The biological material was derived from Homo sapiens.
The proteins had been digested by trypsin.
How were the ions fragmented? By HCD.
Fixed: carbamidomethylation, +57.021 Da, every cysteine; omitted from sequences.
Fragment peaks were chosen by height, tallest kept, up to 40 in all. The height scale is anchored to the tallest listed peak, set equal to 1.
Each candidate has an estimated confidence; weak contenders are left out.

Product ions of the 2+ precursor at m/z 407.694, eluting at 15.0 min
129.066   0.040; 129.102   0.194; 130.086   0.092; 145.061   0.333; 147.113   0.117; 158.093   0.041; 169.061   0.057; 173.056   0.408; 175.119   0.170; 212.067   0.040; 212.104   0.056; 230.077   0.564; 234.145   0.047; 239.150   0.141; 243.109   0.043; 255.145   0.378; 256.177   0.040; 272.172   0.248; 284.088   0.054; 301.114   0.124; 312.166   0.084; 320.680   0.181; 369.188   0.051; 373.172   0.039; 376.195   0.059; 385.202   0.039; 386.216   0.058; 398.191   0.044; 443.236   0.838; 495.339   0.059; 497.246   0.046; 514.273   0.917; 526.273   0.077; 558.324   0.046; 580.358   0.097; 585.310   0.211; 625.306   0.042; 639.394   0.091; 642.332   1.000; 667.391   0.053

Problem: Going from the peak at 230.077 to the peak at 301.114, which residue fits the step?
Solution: The observed gap, 71.037, agrees with the residue mass of alanine (A), 71.037.

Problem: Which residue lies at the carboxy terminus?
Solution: Arginine [R].

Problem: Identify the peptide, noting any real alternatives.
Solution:
1) [Carbamyl]-EGAAGNPR (99%)

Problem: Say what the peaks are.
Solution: 175.119 = y1 | 272.172 = y2 | 386.216 = y3 | 443.236 = y4 | 514.273 = y5 | 585.310 = y6 | 642.332 = y7 | 173.056 = b1 | 230.077 = b2 | 301.114 = b3 | 158.093 = y1-17 | 255.145 = y2-17 | 369.188 = y3-17 | 497.246 = y5-17 | 625.306 = y7-17 | 212.067 = b2-18 | 145.061 = a1 | 129.066 = int GA | 212.104 = int NP | 243.109 = int AGN

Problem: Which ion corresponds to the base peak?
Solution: The ion y7 gives the peak at m/z 642.332; it corresponds to the last 7 residues (GAAGNPR), charge 1+.

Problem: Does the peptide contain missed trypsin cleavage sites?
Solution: No missed sites.

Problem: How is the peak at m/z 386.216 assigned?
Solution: The peak at m/z 386.216 is y3: the last 3 residues (NPR), charge 1+.